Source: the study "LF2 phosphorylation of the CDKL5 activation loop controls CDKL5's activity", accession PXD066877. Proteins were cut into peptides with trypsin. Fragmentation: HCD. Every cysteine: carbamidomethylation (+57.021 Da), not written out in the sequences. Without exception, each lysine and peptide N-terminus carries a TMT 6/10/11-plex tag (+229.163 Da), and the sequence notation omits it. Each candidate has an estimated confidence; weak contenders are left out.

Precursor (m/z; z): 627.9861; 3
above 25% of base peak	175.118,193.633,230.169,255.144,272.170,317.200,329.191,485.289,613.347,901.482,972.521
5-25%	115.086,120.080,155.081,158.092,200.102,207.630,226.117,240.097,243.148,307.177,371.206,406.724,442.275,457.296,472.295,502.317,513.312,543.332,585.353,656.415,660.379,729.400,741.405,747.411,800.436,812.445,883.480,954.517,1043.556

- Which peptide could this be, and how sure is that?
  1. SPAQQAATAS(ph)FAGLPR (probable, 85%)
2. SPAQQAAT(ph)ASFAGLPR (unlikely, 10%)

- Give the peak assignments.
  imm(F) (120.080) | y1-NH3 (158.092) | y1 (175.118) | int(AQ) (200.102) | intact tag (230.169) | y2-NH3 (255.144) | y2 (272.170) | b1 (317.200) | y4 (442.275) | a3 (457.296) | b3 (485.289) | y5 (513.312) | a4 (585.353) | b4 (613.347) | y6 (660.379) | y7-H3PO4 (729.400) | b5 (741.405) | y8-H3PO4 (800.436) | b6 (812.445) | b7 (883.480) | y9-H3PO4 (901.482) | y10-H3PO4 (972.521) | y11-H3PO4 (1043.556)

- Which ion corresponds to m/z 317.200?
  The signal at m/z 317.200 is annotated b1: the first residue (S), charge 1+.

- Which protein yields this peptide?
  Uncharacterized protein (CHLRE_08g375050v5, A8IZF3), residues 271 to 286.